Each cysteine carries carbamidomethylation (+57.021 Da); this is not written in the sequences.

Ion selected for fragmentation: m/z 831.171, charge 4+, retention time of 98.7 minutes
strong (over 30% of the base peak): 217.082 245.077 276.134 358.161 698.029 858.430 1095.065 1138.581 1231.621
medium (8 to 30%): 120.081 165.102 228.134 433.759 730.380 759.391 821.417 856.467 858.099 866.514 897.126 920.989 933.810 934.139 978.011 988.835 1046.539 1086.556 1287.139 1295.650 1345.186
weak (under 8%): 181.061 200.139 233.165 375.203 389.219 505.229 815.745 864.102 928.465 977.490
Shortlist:
#1 DEIFQVQWSPHNETILASSGTDRRLHVW, strong, 90%
Modified residues: none
Calculated monoisotopic mass: 3320.6327 Da
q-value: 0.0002
Protein: Probable histone-binding protein Caf1 (LOC113509042, A0A7E5X604)
Location: 320-347
Species: Trichoplusia ni
Observed mass: 3320.655 Da
Order not fixed by the main ion series: D1-E2, T14-D22, R23-W28
Ions assigned:
120.08  imm(F)
200.14  int. QV-CO
217.08  a2
228.13  int. QV
245.08  b2
276.13  int. FQ
358.16  b3
375.20  int. FQV
389.22  int. IFQ
433.76  y6++
505.23  b4
698.03  y18+++
730.38  y19+++
759.39  y20+++
821.42  y21+++
856.47  y15++
864.10  y22+++
866.51  y6
897.13  y23+++
920.99  y16++
978.01  y17++
988.84  y25+++
1046.54  y18++
1086.56  y19-NH3++
1095.07  y19++
1138.58  y20++
1231.62  y21++
1287.14  y22-NH3++
1295.65  y22++
1345.19  y23++

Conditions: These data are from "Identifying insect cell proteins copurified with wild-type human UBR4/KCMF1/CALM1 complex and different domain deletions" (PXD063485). The origin of the sample is Trichoplusia ni. The proteins underwent Asp-N digestion. Mass spectrometer: Orbitrap Exploris 480. Fragmentation method: HCD.